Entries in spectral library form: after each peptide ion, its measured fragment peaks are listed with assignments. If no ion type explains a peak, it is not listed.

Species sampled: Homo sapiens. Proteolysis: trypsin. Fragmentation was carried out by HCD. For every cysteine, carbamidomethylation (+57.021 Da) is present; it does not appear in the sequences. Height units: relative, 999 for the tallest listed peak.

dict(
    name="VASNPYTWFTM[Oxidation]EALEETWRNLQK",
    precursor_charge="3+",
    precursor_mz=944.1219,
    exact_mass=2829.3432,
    data=[(120.0810, 183, "imm(F)"), (129.1023, 221, "y(1)-H2O"), (130.0862, 108, "y(1)-NH3"), (136.0756, 301, "imm(Y)"), (143.1179, 782, "a(2)"), (147.1128, 141, "y(1)"), (159.0765, 84, "int AS"), (159.0914, 282, "imm(W)"), (171.1127, 999, "b(2)"), (174.0872, 134, "int SN-CO"), (184.0715, 93, "int SN-H2O"), (202.0820, 356, "int SN"), (233.1282, 695, "int PY-CO"), (240.1339, 308, "b(3)-H2O"), (249.0899, 94, "int TM[Oxidation]"), (257.1604, 121, "y(2)-H2O"), (258.1444, 380, "b(3)"), (260.1390, 157, "int TW-CO"), (261.1223, 432, "int PY"), (265.1181, 86, "int YT"), (273.1191, 106, "int ASN"), (275.1705, 116, "y(2)"), (277.0859, 81, "int M[Oxidation]E"), (288.1342, 225, "int TW"), (344.1597, 369, "int PYT-H2O"), (354.1772, 221, "b(4)-H2O"), (362.1707, 494, "int PYT"), (372.1885, 120, "b(4)"), (378.1326, 95, "int TM[Oxidation]E"), (435.2050, 111, "int TWF"), (452.2139, 90, "b(5)-NH3"), (548.2520, 103, "int PYTW"), (658.4005, 164, "y(5)"), (844.4803, 180, "y(6)"), (850.9340, 127, "y(14)-CH4SO++"), (882.9323, 111, "y(14)++"), (924.4684, 180, "y(15)-CH4SO++"), (956.4686, 118, "y(15)++"), (1017.5098, 157, "y(16)-CH4SO++"), (1049.5024, 101, "y(16)++"), (1057.5361, 96, "y(8)-NH3"), (1068.0323, 111, "y(17)-CH4SO++"), (1074.5690, 269, "y(8)"), (1100.0299, 104, "y(17)++"), (1203.6108, 301, "y(9)"), (1316.6963, 227, "y(10)"), (1387.7289, 200, "y(11)"), (1516.7754, 120, "y(12)"), (1700.8613, 84, "y(14)-CH4SO")]
)
Certainty: 0.99

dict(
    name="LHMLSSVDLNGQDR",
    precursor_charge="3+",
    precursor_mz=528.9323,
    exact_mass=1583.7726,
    data=[(110.0715, 107, "imm(H)"), (158.0927, 28, "y(1)-NH3"), (159.1128, 37, "int SV-CO"), (175.1191, 234, "y(1)"), (183.1127, 28, "int LS-H2O"), (187.1078, 29, "int SV"), (201.1233, 200, "int LS"), (215.1021, 52, "int VD"), (228.1340, 40, "int LN"), (229.1184, 34, "int DL"), (251.1501, 334, "b(2)"), (269.1063, 54, "int HM"), (273.1204, 33, "y(2)-NH3"), (290.1451, 71, "y(2)"), (343.1662, 44, "y(6)-NH3++"), (364.1812, 35, "b(3)-H2O"), (382.1907, 435, "b(3)"), (389.1666, 37, "int SSVD"), (401.1803, 47, "y(3)-NH3"), (418.2045, 70, "y(3)"), (442.2187, 17, "b(8)++"), (458.1982, 43, "y(4)-NH3"), (475.2258, 668, "y(4)"), (495.2747, 208, "b(4)"), (564.3007, 56, "b(5)-H2O"), (572.2426, 331, "y(5)-NH3"), (582.3074, 97, "b(5)"), (589.2690, 999, "y(5)"), (651.3273, 244, "b(6)-H2O"), (669.3377, 242, "b(6)"), (685.3258, 130, "y(6)-NH3"), (702.3535, 265, "y(6)"), (750.3954, 96, "b(7)-H2O"), (768.4050, 64, "b(7)"), (799.3730, 41, "y(7)-H2O"), (800.3556, 211, "y(7)-NH3"), (817.3784, 359, "y(7)"), (865.4247, 38, "b(8)-H2O"), (883.4334, 427, "b(8)"), (996.5139, 45, "b(9)")]
)
Certainty: 0.99

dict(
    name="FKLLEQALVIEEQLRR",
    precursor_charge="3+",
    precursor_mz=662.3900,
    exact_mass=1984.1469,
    data=[(101.0717, 94, "imm(Q)"), (102.0556, 93, "imm(E)"), (120.0811, 509, "imm(F)"), (175.1191, 310, "y(1)"), (185.1291, 56, "int AL"), (199.1804, 114, "int LL-CO"), (215.1391, 70, "int LE-CO"), (227.1753, 110, "int LL"), (240.0983, 59, "int EQ-H2O"), (243.1335, 59, "int LE"), (258.1093, 56, "int EQ"), (276.1708, 242, "b(2)"), (311.1359, 56, "int EQA-H2O"), (329.1457, 44, "int EQA"), (371.2440, 85, "b(3)-H2O"), (389.2548, 178, "b(3)"), (442.2311, 71, "int LEQA"), (521.8040, 48, "y(8)++"), (572.3612, 52, "y(4)"), (613.8655, 91, "y(10)++"), (669.3846, 76, "y(11)-NH3++"), (677.8944, 209, "y(11)++"), (701.4006, 64, "y(5)"), (733.4084, 73, "y(12)-H2O++"), (742.4144, 385, "y(12)++"), (798.9564, 674, "y(13)++"), (813.4195, 90, "y(6)-NH3"), (830.4528, 46, "y(6)"), (846.9850, 46, "y(14)-NH3++"), (855.4991, 999, "y(14)++"), (919.5391, 43, "y(15)++"), (926.5063, 128, "y(7)-NH3"), (943.5365, 50, "y(7)"), (1025.5728, 100, "y(8)-NH3"), (1042.5975, 46, "y(8)")]
)
Certainty: 0.99